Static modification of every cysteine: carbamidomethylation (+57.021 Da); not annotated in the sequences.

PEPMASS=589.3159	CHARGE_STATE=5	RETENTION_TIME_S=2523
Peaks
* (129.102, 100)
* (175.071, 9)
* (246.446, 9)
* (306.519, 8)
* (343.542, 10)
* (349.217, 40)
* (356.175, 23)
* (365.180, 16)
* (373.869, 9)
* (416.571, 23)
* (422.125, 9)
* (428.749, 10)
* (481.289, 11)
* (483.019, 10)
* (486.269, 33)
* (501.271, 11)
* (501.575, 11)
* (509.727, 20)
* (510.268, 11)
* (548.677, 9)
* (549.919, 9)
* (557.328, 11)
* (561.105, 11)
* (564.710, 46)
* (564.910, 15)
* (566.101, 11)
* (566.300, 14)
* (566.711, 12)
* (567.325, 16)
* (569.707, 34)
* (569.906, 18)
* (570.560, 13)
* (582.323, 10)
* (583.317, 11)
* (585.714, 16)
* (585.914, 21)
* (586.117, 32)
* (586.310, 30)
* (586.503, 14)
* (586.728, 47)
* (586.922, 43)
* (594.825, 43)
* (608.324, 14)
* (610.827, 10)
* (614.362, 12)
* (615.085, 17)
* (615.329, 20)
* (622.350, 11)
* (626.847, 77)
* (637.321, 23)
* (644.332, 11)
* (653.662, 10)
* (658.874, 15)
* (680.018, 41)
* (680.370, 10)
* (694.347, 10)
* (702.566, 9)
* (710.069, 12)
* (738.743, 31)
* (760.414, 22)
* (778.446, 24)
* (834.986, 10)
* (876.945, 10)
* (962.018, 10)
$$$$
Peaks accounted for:
486.27: y4
614.36: y5
428.75: y7++
778.45: y13++
834.99: y14++
738.74: y19+++
365.18: b6++
509.73: b9++
694.35: b12++
501.58: b13+++
653.66: b17+++
356.18: b6-H2O++
585.71: precursor-H2O^5
585.91: precursor-NH3^5
586.12: precursor-NH3^5 13C
Sequences that fit:
1) DRAEKESSDQKLDKTNIKIEKPDRV [90%]
PTMs: none
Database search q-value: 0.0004
From protein: Uncharacterized protein LOC113496134 (LOC113496134, A0A7E5VRY9)
Residues: 918-942
Neutral mass: 2941.543 Da

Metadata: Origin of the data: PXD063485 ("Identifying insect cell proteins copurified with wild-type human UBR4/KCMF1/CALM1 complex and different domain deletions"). Sample organism: Trichoplusia ni. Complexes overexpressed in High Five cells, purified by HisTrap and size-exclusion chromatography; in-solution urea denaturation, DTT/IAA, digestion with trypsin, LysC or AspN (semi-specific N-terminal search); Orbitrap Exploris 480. Conditions of this sample: strain: High Five cells; material: purified recombinant human UBR4/KCMF1/CALM1 complex with copurified insect proteins; extract: HisTrap affinity and size-exclusion purification. The sample was digested using Asp-N. Fragment spectra were generated by HCD and measured on Orbitrap Exploris 480.